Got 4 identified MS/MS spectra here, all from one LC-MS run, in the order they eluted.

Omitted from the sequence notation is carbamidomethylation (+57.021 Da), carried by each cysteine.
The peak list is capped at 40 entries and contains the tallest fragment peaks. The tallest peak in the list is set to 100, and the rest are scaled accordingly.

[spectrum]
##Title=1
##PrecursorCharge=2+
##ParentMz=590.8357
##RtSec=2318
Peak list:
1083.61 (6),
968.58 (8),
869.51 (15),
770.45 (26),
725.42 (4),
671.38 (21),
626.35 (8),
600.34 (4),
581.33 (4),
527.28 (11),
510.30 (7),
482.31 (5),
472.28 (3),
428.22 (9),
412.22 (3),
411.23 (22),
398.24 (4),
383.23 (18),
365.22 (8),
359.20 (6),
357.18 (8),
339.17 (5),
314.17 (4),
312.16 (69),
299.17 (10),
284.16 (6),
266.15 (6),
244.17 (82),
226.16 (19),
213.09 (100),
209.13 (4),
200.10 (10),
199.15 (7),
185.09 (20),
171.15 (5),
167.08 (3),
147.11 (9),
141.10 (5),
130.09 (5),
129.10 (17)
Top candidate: PDVVVAQIDPK (99%)
Chemical formula: C53H89N13O17
Explained peaks:
147.11,y1
244.17,y2
359.20,y3
472.28,y4
600.34,y5
671.38,y6
770.45,y7
869.51,y8
968.58,y9
1083.61,y10
213.09,b2
312.16,b3
411.23,b4
510.30,b5
581.33,b6
129.10,y1-H2O
130.09,y1-NH3
226.16,y2-H2O
185.09,a2
284.16,a3
383.23,a4
171.15,VV-CO internal
199.15,VV internal
200.10,AQ internal
299.17,VAQ internal
314.17,DVV internal
357.18,QID internal
398.24,VVAQ internal
428.22,AQID internal

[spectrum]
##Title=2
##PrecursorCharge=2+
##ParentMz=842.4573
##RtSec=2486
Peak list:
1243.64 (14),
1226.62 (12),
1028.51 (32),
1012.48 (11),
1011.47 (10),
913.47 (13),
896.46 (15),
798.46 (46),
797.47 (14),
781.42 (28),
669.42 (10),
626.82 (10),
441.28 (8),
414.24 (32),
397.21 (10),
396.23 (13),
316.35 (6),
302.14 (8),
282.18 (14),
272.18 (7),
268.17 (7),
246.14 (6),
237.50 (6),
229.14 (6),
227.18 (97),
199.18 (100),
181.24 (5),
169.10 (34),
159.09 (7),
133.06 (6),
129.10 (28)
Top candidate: LLVDSKDDERVPALN (99%)
Chemical formula: C72H122N20O26
Explained peaks:
133.06,y1
246.14,y2
414.24,y4
669.42,y6
798.46,y7
913.47,y8
1028.51,y9
1243.64,y11
227.18,b2
441.28,b4
396.23,y4-H2O
397.21,y4-NH3
781.42,y7-NH3
896.46,y8-NH3
1011.47,y9-NH3
1226.62,y11-NH3
626.82,b11-H2O 2+
199.18,a2
169.10,PA internal
268.17,VPA internal
282.18,PAL internal
302.14,VDS internal
1012.48,y9-NH3 13C

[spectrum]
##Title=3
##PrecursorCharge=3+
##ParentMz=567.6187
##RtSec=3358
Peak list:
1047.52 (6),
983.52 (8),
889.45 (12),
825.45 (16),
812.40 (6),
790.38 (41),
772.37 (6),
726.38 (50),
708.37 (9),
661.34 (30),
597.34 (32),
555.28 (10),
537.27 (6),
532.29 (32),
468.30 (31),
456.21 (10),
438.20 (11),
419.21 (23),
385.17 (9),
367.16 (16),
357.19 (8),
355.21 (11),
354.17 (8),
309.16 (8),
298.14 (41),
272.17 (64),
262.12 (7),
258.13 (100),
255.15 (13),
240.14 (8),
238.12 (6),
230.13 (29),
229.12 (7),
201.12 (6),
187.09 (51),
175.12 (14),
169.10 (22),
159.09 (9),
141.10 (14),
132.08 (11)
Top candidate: AWVPAESAVEELM(ox)PR (99%)
Chemical formula: C75H117N19O24S
Explained peaks:
175.12,y1
272.17,y2
419.21,y3
532.29,y4
661.34,y5
790.38,y6
889.45,y7
1047.52,y9
258.13,b2
357.19,b3
812.40,b8
255.15,y2-NH3
355.21,y3-CH4SO
468.30,y4-CH4SO
597.34,y5-CH4SO
726.38,y6-CH4SO
772.37,y6-H2O
825.45,y7-CH4SO
983.52,y9-CH4SO
230.13,a2
141.10,PA-CO internal
169.10,PA internal
201.12,VE-CO internal
229.12,VE internal
298.14,PAE internal
385.17,PAES internal
456.21,PAESA internal
555.28,PAESAV internal
159.09,imm W

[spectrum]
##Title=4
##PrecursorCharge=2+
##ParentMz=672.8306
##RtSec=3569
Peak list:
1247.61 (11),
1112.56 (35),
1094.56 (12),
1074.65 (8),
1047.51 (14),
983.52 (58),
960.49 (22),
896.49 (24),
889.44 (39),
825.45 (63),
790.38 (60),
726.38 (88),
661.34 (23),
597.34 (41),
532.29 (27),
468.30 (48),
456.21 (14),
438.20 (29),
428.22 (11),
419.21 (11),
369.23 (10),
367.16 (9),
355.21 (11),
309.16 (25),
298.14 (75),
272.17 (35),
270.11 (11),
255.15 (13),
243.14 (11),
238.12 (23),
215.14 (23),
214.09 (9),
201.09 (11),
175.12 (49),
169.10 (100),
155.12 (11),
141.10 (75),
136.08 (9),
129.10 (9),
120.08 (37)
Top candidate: PAESAVEELM(ox)PR (99%)
Chemical formula: C56H93N15O21S
Explained peaks:
175.12,y1
272.17,y2
419.21,y3
532.29,y4
661.34,y5
790.38,y6
889.44,y7
960.49,y8
1047.51,y9
1247.61,y11
169.10,b2
298.14,b3
456.21,b5
255.15,y2-NH3
355.21,y3-CH4SO
468.30,y4-CH4SO
597.34,y5-CH4SO
726.38,y6-CH4SO
825.45,y7-CH4SO
896.49,y8-CH4SO
983.52,y9-CH4SO
1112.56,y10-CH4SO
367.16,b4-H2O
438.20,b5-H2O
141.10,a2
428.22,a5
201.09,AE internal
215.14,EL-CO internal
243.14,EL internal

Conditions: The sample material stems from Homo sapiens. Precursor fragmentation: HCD.